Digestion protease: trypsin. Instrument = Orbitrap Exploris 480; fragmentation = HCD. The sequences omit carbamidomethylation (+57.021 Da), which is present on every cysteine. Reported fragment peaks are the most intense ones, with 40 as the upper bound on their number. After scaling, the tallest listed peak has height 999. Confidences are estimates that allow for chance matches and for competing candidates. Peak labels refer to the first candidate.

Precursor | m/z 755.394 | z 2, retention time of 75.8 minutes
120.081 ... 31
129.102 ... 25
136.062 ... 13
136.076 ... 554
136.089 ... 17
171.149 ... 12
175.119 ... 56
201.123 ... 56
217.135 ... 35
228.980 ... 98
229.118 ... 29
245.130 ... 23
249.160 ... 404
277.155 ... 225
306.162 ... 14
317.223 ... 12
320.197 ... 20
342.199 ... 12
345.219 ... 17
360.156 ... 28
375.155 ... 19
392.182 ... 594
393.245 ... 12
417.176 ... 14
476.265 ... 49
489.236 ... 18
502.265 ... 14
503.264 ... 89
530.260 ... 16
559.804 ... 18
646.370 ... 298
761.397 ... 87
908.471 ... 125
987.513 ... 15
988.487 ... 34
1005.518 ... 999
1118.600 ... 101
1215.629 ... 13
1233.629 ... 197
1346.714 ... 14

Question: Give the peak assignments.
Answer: y1 +R = 175.119, y2 +M = 306.162, y4 +GL = 476.265, y6 +GI = 646.370, y7 +D = 761.397, y8 +F = 908.471, y9 +P = 1005.518, y9^2+ = 503.264, y10 +L = 1118.600, y10^2+ = 559.804, y11 +D = 1233.629, y12 +L = 1346.714, b2 +YL = 277.155, b3 +D = 392.182, y9-18 = 987.513, y9-17 = 988.487, y11-18 = 1215.629, a2 = 249.160, int LD-28 = 201.123, int PF-28 = 217.135, int LD = 229.118, int PF = 245.130, int PFD = 360.156, int PFDG = 417.176, int PFDGI = 530.260, Imm-F = 120.081, Imm-Y = 136.076

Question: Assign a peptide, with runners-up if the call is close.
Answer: YLDLPFDGIGLMR (confidence 99%)